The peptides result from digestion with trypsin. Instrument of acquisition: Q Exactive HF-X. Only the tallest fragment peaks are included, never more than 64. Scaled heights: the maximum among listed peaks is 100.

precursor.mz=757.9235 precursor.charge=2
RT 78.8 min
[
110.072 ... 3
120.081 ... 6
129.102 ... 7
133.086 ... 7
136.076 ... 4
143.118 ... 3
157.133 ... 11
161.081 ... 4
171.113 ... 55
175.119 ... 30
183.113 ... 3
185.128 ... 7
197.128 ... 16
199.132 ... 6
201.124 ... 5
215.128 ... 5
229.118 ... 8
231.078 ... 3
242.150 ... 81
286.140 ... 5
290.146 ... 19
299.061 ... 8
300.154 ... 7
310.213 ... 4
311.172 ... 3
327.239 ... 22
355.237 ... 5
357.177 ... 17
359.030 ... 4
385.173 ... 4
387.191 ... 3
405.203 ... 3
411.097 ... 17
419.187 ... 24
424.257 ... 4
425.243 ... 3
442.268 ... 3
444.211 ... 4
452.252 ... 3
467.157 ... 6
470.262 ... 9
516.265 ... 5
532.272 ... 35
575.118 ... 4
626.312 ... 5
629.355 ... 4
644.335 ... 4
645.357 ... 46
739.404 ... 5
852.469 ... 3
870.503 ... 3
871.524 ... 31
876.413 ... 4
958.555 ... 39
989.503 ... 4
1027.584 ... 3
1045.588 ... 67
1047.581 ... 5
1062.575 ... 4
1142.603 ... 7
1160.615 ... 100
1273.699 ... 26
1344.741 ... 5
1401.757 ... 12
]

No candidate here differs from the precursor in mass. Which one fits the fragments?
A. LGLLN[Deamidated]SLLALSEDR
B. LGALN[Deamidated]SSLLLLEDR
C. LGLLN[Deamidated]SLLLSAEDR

B. Matching b and y ions: 6 for A, 16 for B and 6 for C.

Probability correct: 0.99
Fragment annotation: 143.118 is a2, 157.133 is internal-AL-CO, 171.113 is b2, 175.119 is y1, 183.113 is internal-SL-H2O, 185.128 is internal-AL, 201.124 is internal-SL, 229.118 is internal-LN[Deamidated], 242.150 is b3, 290.146 is y2, 300.154 is internal-ALN[Deamidated], 327.239 is a4, 355.237 is b4, 357.177 is internal-GALN[Deamidated], 419.187 is y3, 442.268 is a5, 452.252 is b5-H2O, 470.262 is b5, 532.272 is y4, 626.312 is b7-H2O, 645.357 is y5, 739.404 is b8-H2O, 871.524 is y7, 958.555 is y8, 1027.584 is y9-H2O, 1045.588 is y9, 1142.603 is y10-H2O, 1160.615 is y10, 1273.699 is y11, 1344.741 is y12, 1401.757 is y13